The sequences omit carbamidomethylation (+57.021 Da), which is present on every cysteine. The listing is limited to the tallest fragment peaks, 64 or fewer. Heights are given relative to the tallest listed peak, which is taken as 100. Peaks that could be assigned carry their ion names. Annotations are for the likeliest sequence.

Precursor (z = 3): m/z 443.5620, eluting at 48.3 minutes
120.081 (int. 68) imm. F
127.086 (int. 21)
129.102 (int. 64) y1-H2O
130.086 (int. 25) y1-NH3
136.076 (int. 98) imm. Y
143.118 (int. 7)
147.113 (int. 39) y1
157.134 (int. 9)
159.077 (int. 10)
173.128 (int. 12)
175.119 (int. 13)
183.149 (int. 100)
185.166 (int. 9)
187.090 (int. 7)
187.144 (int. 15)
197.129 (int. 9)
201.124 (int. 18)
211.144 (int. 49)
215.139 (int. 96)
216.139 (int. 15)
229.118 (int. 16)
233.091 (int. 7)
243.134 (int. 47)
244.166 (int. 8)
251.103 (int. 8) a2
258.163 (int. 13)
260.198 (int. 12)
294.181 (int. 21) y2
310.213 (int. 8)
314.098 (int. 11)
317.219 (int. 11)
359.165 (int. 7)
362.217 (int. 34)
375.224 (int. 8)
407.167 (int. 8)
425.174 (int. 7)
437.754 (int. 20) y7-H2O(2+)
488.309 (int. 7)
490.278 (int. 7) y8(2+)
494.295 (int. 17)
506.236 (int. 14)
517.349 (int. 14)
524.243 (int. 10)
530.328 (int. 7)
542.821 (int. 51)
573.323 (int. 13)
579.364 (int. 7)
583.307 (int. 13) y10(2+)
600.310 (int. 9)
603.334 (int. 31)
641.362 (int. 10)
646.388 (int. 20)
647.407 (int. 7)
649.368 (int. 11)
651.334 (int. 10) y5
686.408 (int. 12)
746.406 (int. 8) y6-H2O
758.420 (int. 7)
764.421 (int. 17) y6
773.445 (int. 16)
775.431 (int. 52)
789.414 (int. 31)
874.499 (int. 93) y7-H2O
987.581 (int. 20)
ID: YDASKIEVEFK
Chance of being right: 0.99
Mods: none | Chemical formula: C61H93N13O20 | Monoisotopic mass: 1327.6660 Da | Mass error: -1.4 ppm | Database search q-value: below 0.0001 | Species: Dicentrarchus labrax | Measured neutral mass: 1327.664 Da
Likely also present: LEPIVEELRTK, 3+, precursor 442.93. Ions: 243.134 b2; 517.349 y4; 646.388 y5; 775.431 y6; 987.581 y8

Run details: The sample analysed here came from Dicentrarchus labrax. The sample: material: blood serum. Proteolysis: trypsin. Measured on Orbitrap Exploris 480.